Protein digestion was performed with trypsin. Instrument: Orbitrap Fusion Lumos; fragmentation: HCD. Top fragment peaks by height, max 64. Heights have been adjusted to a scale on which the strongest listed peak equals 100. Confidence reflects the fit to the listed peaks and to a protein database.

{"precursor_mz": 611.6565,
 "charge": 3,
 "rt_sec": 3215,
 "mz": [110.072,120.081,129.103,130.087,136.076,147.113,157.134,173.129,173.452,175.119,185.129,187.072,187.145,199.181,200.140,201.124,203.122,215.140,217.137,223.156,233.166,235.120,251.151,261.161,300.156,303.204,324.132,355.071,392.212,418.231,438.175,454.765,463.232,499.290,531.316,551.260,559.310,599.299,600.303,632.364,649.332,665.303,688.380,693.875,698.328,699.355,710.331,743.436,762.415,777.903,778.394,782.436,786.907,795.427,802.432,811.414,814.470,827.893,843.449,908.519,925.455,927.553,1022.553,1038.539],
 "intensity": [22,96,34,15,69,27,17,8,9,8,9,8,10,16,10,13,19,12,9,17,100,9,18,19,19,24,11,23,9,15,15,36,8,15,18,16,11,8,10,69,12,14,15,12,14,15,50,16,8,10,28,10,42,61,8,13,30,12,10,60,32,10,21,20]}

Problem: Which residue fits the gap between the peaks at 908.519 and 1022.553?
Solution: For a gap of 114.034, the match is asparagine (N), with residue mass 114.043.

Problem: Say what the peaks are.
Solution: imm. H 110.072 | imm. F 120.081 | y1-H2O 129.103 | y1-NH3 130.087 | imm. Y 136.076 | y1 147.113 | int IA-CO 157.134 | int IA 185.129 | int AD 187.072 | int TI-CO 187.145 | int TI 215.140 | a2 233.166 | b2 261.161 | int IAD 300.156 | y3 303.204 | int ADH 324.132 | y4 418.231 | int ADHN 438.175 | b8^2 463.232 | y5 531.316 | y6 632.364 | y12^2 693.875 | b6 698.328 | y14-H2O^2 777.903 | y7-NH3 778.394 | y14^2 786.907 | y7 795.427 | b7 811.414 | y15^2 843.449 | y8 908.519 | b8 925.455 | y9 1022.553 | b9 1038.539

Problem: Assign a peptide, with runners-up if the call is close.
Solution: FIADHNINLYTIDGVK (secure, 99%)

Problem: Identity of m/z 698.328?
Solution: The peak at m/z 698.328 is assigned to b6, which represents the first 6 residues (FIADHN), charge 1+.

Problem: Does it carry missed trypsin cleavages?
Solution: Missed sites: 0.

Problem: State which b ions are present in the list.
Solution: b2, b6, b7, b8 and b9.

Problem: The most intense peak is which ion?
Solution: The identity of the m/z 233.166 peak is a2: the first 2 residues (FI), charge 1+, minus CO.